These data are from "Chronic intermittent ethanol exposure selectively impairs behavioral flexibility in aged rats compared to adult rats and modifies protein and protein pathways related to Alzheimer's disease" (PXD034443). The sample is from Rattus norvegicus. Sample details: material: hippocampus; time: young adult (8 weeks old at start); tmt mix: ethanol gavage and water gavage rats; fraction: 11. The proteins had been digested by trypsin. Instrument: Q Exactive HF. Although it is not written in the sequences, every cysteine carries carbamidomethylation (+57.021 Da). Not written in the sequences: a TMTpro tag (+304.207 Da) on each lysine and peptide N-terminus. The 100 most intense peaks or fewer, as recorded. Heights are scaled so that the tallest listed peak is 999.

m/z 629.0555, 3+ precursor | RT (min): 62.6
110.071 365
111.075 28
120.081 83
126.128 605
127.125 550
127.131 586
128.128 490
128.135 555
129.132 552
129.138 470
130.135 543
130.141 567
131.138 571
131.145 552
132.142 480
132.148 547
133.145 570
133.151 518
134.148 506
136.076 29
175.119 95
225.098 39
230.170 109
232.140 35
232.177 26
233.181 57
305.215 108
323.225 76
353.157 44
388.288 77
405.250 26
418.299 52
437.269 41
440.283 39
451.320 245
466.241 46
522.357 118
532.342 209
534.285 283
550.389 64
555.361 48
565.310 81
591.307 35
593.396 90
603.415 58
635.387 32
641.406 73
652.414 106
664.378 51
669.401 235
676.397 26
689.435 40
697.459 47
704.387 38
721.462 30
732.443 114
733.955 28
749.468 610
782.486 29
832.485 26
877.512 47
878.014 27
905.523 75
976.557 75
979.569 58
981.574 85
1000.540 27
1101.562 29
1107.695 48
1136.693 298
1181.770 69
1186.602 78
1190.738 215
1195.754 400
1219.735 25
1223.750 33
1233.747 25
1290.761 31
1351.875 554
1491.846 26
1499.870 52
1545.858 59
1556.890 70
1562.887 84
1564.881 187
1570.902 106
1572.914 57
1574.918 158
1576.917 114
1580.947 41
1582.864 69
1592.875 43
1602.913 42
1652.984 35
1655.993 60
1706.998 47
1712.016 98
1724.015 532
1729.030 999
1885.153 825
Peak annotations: y1 (175.119); y2 (232.140); y5 (555.361); y6 (652.414); y7 (749.468); y8 (1181.770); y10 (1351.875); y11²⁺ (733.955); b3 (534.285); b4 (591.307); b5 (704.387); b6 (1136.693); b7 (1233.747); y6-NH3 (635.387); y7-NH3 (732.443); a5 (676.397); parent (1885.153); int. PPPI (405.250); int. GLK (603.415); intact tag (305.215); reporter (126.128); reporter (127.125); reporter (127.131); reporter (128.128); reporter (128.135); reporter (129.132); reporter (129.138); reporter (130.135); reporter (130.141); reporter (131.138); reporter (131.145); reporter (132.142); reporter (132.148); reporter (133.145); reporter (133.151); reporter (134.148)
Hits:
1. GGDGLKPPPIIGR, probability 0.99
Mods: only the fixed ones; Formula: C73[13C]14H147N19[15N]4O22; Calculated mass: 1884.1442 Da; Mass error: +0.2 ppm; Explained intensity: 65%; Bonds covered: 9 of 12; Taxon: Rattus norvegicus; Order not shown by the fragments: G1-G2, P9-I11